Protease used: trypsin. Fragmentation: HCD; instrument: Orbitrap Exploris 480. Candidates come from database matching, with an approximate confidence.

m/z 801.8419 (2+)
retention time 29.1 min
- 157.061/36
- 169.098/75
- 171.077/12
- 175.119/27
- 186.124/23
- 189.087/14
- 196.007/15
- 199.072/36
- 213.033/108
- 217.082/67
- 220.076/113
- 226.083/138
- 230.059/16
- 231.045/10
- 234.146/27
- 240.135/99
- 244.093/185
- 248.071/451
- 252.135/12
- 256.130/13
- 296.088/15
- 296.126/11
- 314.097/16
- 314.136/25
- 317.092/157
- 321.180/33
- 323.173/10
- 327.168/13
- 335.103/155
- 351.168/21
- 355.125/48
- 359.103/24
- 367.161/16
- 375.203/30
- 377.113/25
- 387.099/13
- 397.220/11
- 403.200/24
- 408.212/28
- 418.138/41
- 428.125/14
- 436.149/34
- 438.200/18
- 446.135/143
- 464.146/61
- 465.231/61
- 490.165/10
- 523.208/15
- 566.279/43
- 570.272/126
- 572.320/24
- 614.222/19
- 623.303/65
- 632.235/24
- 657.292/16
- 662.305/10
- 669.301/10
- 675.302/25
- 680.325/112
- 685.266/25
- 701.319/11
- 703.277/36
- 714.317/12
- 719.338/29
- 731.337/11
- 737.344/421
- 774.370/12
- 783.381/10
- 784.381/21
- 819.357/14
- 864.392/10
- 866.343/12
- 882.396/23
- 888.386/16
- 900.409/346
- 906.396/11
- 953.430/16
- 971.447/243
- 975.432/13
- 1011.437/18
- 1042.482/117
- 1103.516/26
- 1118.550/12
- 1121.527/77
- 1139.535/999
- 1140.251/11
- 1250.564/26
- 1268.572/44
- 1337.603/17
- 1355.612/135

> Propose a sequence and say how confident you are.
{"SC[+57.0215]SEPAAYGGGTGSSSK": "almost certain"}

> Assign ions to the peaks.
169.098 [internal PA], 189.087 [internal SE-CO], 199.072 [internal SE-H2O], 217.082 [internal SE], 220.076 [a2], 230.059 [b2-H2O], 234.146 [y2], 240.135 [internal PAA], 248.071 [b2], 296.126 [internal SEP-H2O], 314.136 [internal SEP], 317.092 [b3-H2O], 321.180 [y3], 335.103 [b3], 359.103 [internal C[+57.0215]SE-H2O], 377.113 [internal C[+57.0215]SE], 403.200 [internal PAAY], 408.212 [y4], 436.149 [a4], 446.135 [b4-H2O], 464.146 [b4], 465.231 [y5], 566.279 [y6], 570.272 [y13++], 614.222 [b6-H2O], 623.303 [y7], 632.235 [b6], 669.301 [y15-H2O++], 680.325 [y8], 685.266 [b7-H2O], 703.277 [b7], 719.338 [y9-H2O], 737.344 [y9], 866.343 [b8], 882.396 [y10-H2O], 900.409 [y10], 953.430 [y11-H2O], 971.447 [y11], 1042.482 [y12], 1121.527 [y13-H2O], 1139.535 [y13], 1250.564 [y14-H2O], 1268.572 [y14], 1337.603 [y15-H2O], 1355.612 [y15]

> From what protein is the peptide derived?
Salivary cysteine-rich peptide (692973, Q2F5L7), residues 60 to 76.

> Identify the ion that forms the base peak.
mz=1139.535; ion=y13; description=the last 13 residues (PAAYGGGTGSSSK), charge 1+